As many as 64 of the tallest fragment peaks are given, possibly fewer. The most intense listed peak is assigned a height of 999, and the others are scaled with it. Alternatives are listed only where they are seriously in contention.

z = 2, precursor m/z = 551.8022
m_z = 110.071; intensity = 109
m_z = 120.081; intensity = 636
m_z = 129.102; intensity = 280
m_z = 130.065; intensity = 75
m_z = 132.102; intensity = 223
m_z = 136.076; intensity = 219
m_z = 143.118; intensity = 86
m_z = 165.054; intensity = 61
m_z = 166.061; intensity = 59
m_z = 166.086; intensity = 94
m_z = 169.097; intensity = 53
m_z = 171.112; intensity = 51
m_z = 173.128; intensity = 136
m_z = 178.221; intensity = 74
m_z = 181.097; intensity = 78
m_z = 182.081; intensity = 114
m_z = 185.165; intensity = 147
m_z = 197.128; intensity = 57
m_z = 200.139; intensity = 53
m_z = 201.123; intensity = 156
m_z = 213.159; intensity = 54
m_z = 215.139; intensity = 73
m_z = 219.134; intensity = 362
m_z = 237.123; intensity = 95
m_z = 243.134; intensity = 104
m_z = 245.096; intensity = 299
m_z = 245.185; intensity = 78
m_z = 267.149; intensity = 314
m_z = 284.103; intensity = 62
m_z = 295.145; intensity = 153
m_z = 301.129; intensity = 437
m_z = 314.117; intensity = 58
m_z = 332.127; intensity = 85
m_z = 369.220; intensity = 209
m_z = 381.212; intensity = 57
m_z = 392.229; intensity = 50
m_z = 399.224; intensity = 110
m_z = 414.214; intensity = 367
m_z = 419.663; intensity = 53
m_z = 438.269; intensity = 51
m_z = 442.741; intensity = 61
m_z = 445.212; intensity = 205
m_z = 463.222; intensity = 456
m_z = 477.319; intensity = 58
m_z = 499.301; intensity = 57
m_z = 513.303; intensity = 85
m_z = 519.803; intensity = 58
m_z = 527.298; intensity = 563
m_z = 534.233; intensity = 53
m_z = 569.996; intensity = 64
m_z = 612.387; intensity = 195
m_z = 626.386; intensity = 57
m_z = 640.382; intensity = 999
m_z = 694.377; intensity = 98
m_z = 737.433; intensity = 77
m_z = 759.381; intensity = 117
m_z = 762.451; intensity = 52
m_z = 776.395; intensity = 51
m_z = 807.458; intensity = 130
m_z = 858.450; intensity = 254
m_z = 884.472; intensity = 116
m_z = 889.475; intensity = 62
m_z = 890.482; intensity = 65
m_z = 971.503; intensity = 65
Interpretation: YHILLPM(+15.99)SL
Confidence: near certain
Theoretical neutral mass: 1101.5893 Da; Precursor mass error: +0.5 ppm; Intensity explained: 56%; Bonds covered: 7 of 8; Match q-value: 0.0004; From protein: Membrane-associated phosphatidylinositol transfer protein 1 (PITPNM1, O00562); Residues: 6-14; Taxon: Homo sapiens; Order taken from the database: Y1-H2
Peaks accounted for: Imm-H (110.071), y1 (132.102), Imm-Y (136.076), y2-H2O (201.123), y2 (219.134), int. PM(+15.99) (245.096), b2 (301.129), int. PM(+15.99)S-H2O (314.117), int. PM(+15.99)S (332.127), b6++ (369.220), y4-CH4SO (399.224), b3 (414.214), b7++ (442.741), y4-H2O (445.212), y4 (463.222), int. HILL (477.319), a4 (499.301), parent-CH4SO++ (519.803), b4 (527.298), a5 (612.387), b5 (640.382), b6 (737.433), b7 (884.472), b8 (971.503)

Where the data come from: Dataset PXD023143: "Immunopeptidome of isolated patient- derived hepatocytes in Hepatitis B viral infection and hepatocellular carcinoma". Taxon: Homo sapiens. Experimental condition: extract: HLA-I bound peptides (immunoprecipitation). Peptides analyzed as is, no protease digest. Fragment spectra were generated by HCD and measured on Orbitrap Fusion Lumos.